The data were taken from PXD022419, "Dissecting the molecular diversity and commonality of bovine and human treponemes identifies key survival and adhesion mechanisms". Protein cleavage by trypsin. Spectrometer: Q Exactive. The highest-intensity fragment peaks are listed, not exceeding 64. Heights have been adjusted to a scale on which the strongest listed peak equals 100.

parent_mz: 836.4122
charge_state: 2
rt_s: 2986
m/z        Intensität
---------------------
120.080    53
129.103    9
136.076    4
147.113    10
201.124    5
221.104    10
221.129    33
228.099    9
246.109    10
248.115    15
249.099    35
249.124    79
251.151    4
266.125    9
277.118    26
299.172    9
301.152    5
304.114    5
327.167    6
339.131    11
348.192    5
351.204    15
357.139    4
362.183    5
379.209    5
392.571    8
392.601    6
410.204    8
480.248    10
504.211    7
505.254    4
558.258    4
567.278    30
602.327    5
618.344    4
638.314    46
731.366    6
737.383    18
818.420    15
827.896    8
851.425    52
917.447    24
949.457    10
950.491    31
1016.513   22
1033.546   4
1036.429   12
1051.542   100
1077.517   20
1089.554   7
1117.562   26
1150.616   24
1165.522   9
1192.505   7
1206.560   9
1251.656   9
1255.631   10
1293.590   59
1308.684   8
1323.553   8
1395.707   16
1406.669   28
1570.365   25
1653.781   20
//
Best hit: FESGTVTVNVASEGFK
Reliability: 99%
Next best: -
Mods: none | Elemental formula: C74H114N18O26 | Matched intensity: 56% | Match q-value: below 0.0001 | Precursor neutral mass: 1670.810 Da | Order not shown by the fragments: F1-E2, G14-F15
Annotation:
- y(10), 1051.542
- a(2), 249.124
- immonium F, 120.080
- y(8), 851.425
- y(6), 638.314
- y(9), 950.491
- y(5), 567.278
- b(2), 277.118
- b(9)-H2O, 917.447
- y(11), 1150.616
- b(10)-H2O, 1016.513
- y(7), 737.383
- y(14), 1395.707
- y(3), 351.204
- y(4), 480.248
- y(1), 147.113
- internal SGT, 246.109
- y(12), 1251.656
- internal SGT-H2O, 228.099
- y(1)-H2O, 129.103
- y(13), 1308.684
- precursor-NH3^2, 827.896
- b(5)-H2O, 504.211
- internal TV, 201.124